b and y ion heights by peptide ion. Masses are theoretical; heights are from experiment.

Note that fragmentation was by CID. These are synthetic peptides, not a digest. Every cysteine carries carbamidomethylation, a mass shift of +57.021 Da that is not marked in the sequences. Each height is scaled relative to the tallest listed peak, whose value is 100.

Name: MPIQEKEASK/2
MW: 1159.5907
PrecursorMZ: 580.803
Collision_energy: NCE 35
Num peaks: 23
229.10 4 b(2)
234.14 6 y(2)
305.18 15 y(3)
342.18 22 b(3)
346.18 1 y(6)^2+
364.19 2 b(6)^2+
410.21 2 y(7)^2+
434.22 10 y(4)
464.23 6 b(8)^2+
466.76 30 y(8)^2+
470.24 13 b(4)
507.75 47 b(9)^2+
515.28 100 y(9)^2+
562.32 89 y(5)
599.29 12 b(5)
691.36 14 y(6)
727.38 4 b(6)
819.42 28 y(7)
856.42 10 b(7)
927.46 9 b(8)
932.50 24 y(8)
1014.49 28 b(9)
1029.56 13 y(9)

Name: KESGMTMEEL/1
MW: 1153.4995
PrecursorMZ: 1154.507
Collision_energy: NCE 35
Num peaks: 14
345.18 1 b(3)
390.19 3 y(3)
402.20 1 b(4)
521.23 1 y(4)
533.24 11 b(5)
622.28 4 y(5)
634.29 12 b(6)
753.32 1 y(6)
765.33 30 b(7)
810.34 2 y(7)
894.37 64 b(8)
897.37 9 y(8)
1023.41 100 b(9)
1026.41 8 y(9)

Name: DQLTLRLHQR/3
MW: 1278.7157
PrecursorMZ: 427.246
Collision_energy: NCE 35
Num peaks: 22
152.09 1 y(2)^2+
175.12 1 y(1)
220.62 1 y(3)^2+
244.09 18 b(2)
277.16 1 y(4)^2+
303.18 1 y(2)
355.21 2 y(5)^2+
357.18 3 b(3)
364.21 1 b(6)^2+
411.76 9 y(6)^2+
440.24 3 y(3)
458.22 1 b(4)
462.28 39 y(7)^2+
489.28 1 b(8)^2+
518.82 100 y(8)^2+
553.31 1 b(9)^2+
553.32 1 y(4)
571.31 1 b(5)
582.85 1 y(9)^2+
709.42 1 y(5)
727.41 1 b(6)
840.49 1 b(7)

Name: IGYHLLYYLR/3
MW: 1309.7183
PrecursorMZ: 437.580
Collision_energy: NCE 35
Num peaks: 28
144.61 1 y(2)^2+
171.11 3 b(2)
175.12 2 y(1)
226.14 2 y(3)^2+
236.12 1 b(4)^2+
288.20 9 y(2)
292.66 2 b(5)^2+
307.67 9 y(4)^2+
334.18 1 b(3)
349.21 7 b(6)^2+
364.21 3 y(5)^2+
420.75 3 y(6)^2+
430.74 3 b(7)^2+
451.27 22 y(3)
471.24 7 b(4)
489.28 7 y(7)^2+
512.27 1 b(8)^2+
568.81 1 b(9)^2+
570.81 24 y(8)^2+
584.32 12 b(5)
599.32 100 y(9)^2+
614.33 34 y(4)
697.40 7 b(6)
727.41 8 y(5)
840.50 4 y(6)
860.47 2 b(7)
977.56 1 y(7)
1023.53 1 b(8)

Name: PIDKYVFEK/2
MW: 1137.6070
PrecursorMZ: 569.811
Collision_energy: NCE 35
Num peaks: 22
211.14 8 b(2)
276.16 4 y(2)
309.17 1 b(5)^2+
326.17 17 b(3)
343.18 1 y(5)^2+
358.70 1 b(6)^2+
407.23 1 y(6)^2+
423.22 16 y(3)
432.24 1 b(7)^2+
454.27 11 b(4)
464.74 6 y(7)^2+
496.76 3 b(8)^2+
521.28 16 y(8)^2+
522.29 10 y(4)
617.33 5 b(5)
685.36 30 y(5)
716.40 16 b(6)
813.45 24 y(6)
863.47 12 b(7)
928.48 100 y(7)
992.51 26 b(8)
1041.56 12 y(8)

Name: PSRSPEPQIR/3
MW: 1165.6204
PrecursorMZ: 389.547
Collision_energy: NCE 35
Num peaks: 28
144.61 1 y(2)^2+
171.10 1 b(3)^2+
175.12 2 y(1)
185.09 2 b(2)
214.62 2 b(4)^2+
257.16 43 y(4)^2+
263.14 5 b(5)^2+
288.20 6 y(2)
321.68 1 y(5)^2+
327.66 100 b(6)^2+
341.19 1 b(3)
370.21 1 y(6)^2+
376.19 5 b(7)^2+
413.72 1 y(7)^2+
416.26 8 y(3)
428.23 4 b(4)
440.22 4 b(8)^2+
491.78 5 y(8)^2+
496.76 2 b(9)^2+
513.31 73 y(4)
525.28 1 b(5)
535.29 34 y(9)^2+
642.36 1 y(5)
654.32 18 b(6)
739.41 1 y(6)
751.37 1 b(7)
826.44 1 y(7)
879.43 1 b(8)

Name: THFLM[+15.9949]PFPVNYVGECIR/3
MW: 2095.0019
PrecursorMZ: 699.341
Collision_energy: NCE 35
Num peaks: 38
239.11 1 b(2)
250.14 1 b(4)^2+
288.20 1 y(2)
289.14 1 y(4)^2+
323.65 2 b(5)^2+
367.19 4 y(6)^2+
372.18 6 b(6)^2+
386.18 1 b(3)
445.72 16 b(7)^2+
448.23 10 y(3)
448.72 10 y(7)^2+
494.24 11 b(8)^2+
499.27 5 b(4)
505.74 8 y(8)^2+
543.78 21 b(9)^2+
555.27 2 y(9)^2+
577.28 12 y(4)
600.80 23 b(10)^2+
603.80 51 y(10)^2+
634.30 100 y(5)
646.30 35 b(5)
677.33 2 y(11)^2+
682.33 94 b(11)^2+
725.86 25 y(12)^2+
733.37 71 y(6)
743.35 3 b(6)
890.42 35 b(7)
896.43 17 y(7)
987.48 1 b(8)
997.98 1 y(16)^2+
1010.47 26 y(8)
1086.54 10 b(9)
1109.54 2 y(9)
1200.59 3 b(10)
1206.59 33 y(10)
1353.66 1 y(11)
1363.65 2 b(11)
1462.72 1 b(12)

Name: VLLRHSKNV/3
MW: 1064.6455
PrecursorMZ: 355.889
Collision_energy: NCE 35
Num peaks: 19
118.09 1 y(1)
213.16 13 b(2)
224.13 1 y(4)^2+
232.13 2 y(2)
241.68 1 b(4)^2+
292.66 1 y(5)^2+
310.21 6 b(5)^2+
326.24 1 b(3)
360.22 1 y(3)
370.71 3 y(6)^2+
417.77 10 b(7)^2+
427.25 99 y(7)^2+
447.26 3 y(4)
474.79 11 b(8)^2+
483.80 100 y(8)^2+
584.32 1 y(5)
619.40 1 b(5)
706.44 1 b(6)
740.42 1 y(6)

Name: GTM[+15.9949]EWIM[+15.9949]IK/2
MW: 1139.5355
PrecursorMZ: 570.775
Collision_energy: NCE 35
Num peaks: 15
260.20 10 y(2)
306.11 3 b(3)
407.23 41 y(3)
418.22 1 y(6)^2+
435.15 11 b(4)
491.74 100 y(7)^2+
520.32 43 y(4)
542.26 17 y(8)^2+
621.23 16 b(5)
706.40 29 y(5)
734.32 16 b(6)
835.44 30 y(6)
881.35 8 b(7)
982.47 8 y(7)
994.44 15 b(8)

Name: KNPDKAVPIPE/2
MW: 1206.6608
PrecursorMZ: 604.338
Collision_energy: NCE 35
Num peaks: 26
243.15 3 b(2)
245.11 69 y(2)
292.16 1 b(5)^2+
340.20 1 b(3)
358.20 1 y(3)
377.22 1 b(7)^2+
377.23 1 y(7)^2+
425.74 1 b(8)^2+
455.22 14 b(4)
455.25 14 y(4)
482.28 10 b(9)^2+
483.27 1 y(9)^2+
530.81 8 b(10)^2+
540.29 4 y(10)^2+
554.32 3 y(5)
583.32 3 b(5)
625.36 4 y(6)
654.36 2 b(6)
753.43 33 b(7)
753.45 33 y(7)
850.48 3 b(8)
868.48 1 y(8)
963.56 100 b(9)
965.53 38 y(9)
1060.61 1 b(10)
1079.57 19 y(10)

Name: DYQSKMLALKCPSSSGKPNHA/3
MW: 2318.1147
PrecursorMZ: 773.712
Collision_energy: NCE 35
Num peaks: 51
227.11 3 y(2)
279.10 4 b(2)
312.17 1 y(6)^2+
341.16 3 y(3)
377.17 1 b(6)^2+
399.20 2 y(8)^2+
407.16 7 b(3)
433.71 2 b(7)^2+
438.21 15 y(4)
442.71 5 y(9)^2+
469.23 3 b(8)^2+
491.24 13 y(10)^2+
494.19 9 b(4)
525.77 3 b(9)^2+
566.30 4 y(5)
571.26 41 y(11)^2+
622.28 7 b(5)
623.33 15 y(6)
635.30 16 y(12)^2+
669.83 60 b(11)^2+
691.85 28 y(13)^2+
710.36 24 y(7)
718.36 19 b(12)^2+
727.36 30 y(14)^2+
753.32 22 b(6)
761.87 35 b(13)^2+
783.91 7 y(15)^2+
797.39 16 y(8)
848.91 5 b(15)^2+
849.43 49 y(16)^2+
866.41 17 b(7)
877.42 4 b(16)^2+
884.42 12 y(9)
913.47 15 y(17)^2+
937.44 23 b(8)
941.46 29 b(17)^2+
956.99 22 y(18)^2+
981.47 100 y(10)
1021.02 10 y(19)^2+
1047.01 8 b(19)^2+
1050.53 44 b(9)
1102.55 1 y(20)^2+
1115.54 2 b(20)^2+
1141.51 22 y(11)
1178.62 20 b(10)
1269.60 4 y(12)
1338.65 6 b(11)
1382.68 1 y(13)
1453.72 1 y(14)
1522.74 1 b(13)
1697.85 1 y(16)

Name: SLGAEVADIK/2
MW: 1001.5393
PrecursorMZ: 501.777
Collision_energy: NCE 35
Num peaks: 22
147.11 3 y(1)
201.12 22 b(2)
258.14 7 b(3)
260.20 24 y(2)
273.17 1 y(5)^2+
329.18 8 b(4)
337.69 1 y(6)^2+
373.21 1 y(7)^2+
375.22 13 y(3)
401.72 6 y(8)^2+
446.26 19 y(4)
458.22 11 b(5)
458.26 11 y(9)^2+
545.33 14 y(5)
557.29 6 b(6)
628.33 6 b(7)
674.37 20 y(6)
743.36 22 b(8)
745.41 6 y(7)
802.43 100 y(8)
856.44 6 b(9)
915.51 1 y(9)

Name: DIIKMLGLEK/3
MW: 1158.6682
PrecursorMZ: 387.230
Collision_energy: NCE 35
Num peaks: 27
138.58 1 y(2)^2+
147.11 1 y(1)
195.12 1 y(3)^2+
223.63 1 y(4)^2+
229.12 11 b(2)
235.65 1 b(4)^2+
276.16 1 y(2)
280.18 1 y(5)^2+
301.17 1 b(5)^2+
342.20 1 b(3)
345.70 1 y(6)^2+
357.71 1 b(6)^2+
389.24 1 y(3)
409.74 4 y(7)^2+
442.77 1 b(8)^2+
446.26 5 y(4)
466.29 100 y(8)^2+
470.30 1 b(4)
507.29 1 b(9)^2+
522.83 1 y(9)^2+
559.34 1 y(5)
601.34 1 b(5)
690.39 1 y(6)
714.42 1 b(6)
771.44 1 b(7)
818.48 1 y(7)
884.53 1 b(8)

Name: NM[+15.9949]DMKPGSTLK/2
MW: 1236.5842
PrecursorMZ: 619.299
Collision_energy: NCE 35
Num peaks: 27
253.15 1 y(5)^2+
260.20 3 y(2)
262.09 13 b(2)
361.24 4 y(3)
365.73 1 y(7)^2+
367.15 1 b(6)^2+
377.11 26 b(3)
431.25 3 y(8)^2+
439.18 1 b(8)^2+
448.28 2 y(4)
488.76 6 y(9)^2+
489.70 3 b(9)^2+
505.30 4 y(5)
508.15 17 b(4)
546.25 2 b(10)^2+
562.28 12 y(10)^2+
602.35 100 y(6)
636.25 3 b(5)
730.45 19 y(7)
733.30 1 b(6)
790.32 1 b(7)
861.49 31 y(8)
877.35 2 b(8)
976.51 30 y(9)
978.40 4 b(9)
1091.49 10 b(10)
1123.55 1 y(10)